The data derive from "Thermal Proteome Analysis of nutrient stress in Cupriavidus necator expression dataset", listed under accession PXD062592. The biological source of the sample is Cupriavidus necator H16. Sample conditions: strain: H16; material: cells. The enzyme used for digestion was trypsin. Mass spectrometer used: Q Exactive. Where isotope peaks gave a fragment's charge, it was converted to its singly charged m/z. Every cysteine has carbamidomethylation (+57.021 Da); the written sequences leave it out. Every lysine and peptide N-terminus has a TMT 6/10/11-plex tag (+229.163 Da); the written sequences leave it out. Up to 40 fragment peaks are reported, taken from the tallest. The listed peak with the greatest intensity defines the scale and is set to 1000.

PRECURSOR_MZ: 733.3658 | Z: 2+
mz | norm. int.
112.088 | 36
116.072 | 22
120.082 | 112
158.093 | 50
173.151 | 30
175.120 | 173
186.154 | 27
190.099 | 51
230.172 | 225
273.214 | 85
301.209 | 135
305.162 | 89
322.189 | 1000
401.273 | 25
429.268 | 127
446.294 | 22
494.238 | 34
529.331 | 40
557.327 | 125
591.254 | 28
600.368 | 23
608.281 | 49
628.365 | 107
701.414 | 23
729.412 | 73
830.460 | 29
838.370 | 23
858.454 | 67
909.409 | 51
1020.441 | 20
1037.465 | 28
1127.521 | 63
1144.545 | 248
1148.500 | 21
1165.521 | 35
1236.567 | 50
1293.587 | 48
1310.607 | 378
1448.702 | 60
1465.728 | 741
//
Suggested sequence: AQQATENGDFR - almost certain
Modified residues: only the fixed ones
Elemental formula: C58[13C]4H97N18[15N]O22
Calculated mass: 1464.7160 Da
Precursor error: +0.7 ppm
Explained intensity: 85%
Backbone bonds with an ion: 9 of 10
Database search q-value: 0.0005
Protein match: Acetyl-CoA C-acyltransferase (H16_A0170, Q0KF99)
Organism: Cupriavidus necator
Stretches of unproven order: G8-D9
Annotation: 175.120 [y1]; 322.189 [y2]; 494.238 [y4]; 608.281 [y5]; 838.370 [y7]; 909.409 [y8]; 1037.465 [y9]; 1165.521 [y10]; 301.209 [b1]; 429.268 [b2]; 557.327 [b3]; 628.365 [b4]; 729.412 [b5]; 858.454 [b6]; 1144.545 [b9]; 158.093 [y1-NH3]; 305.162 [y2-NH3]; 591.254 [y5-NH3]; 1020.441 [y9-NH3]; 1148.500 [y10-NH3]; 1127.521 [b9-NH3]; 273.214 [a1]; 401.273 [a2]; 529.331 [a3]; 600.368 [a4]; 701.414 [a5]; 830.460 [a6]; 1465.728 [p]; 112.088 [R-NH3 immonium]; 120.082 [F immonium]; 230.172 [cleaved tag]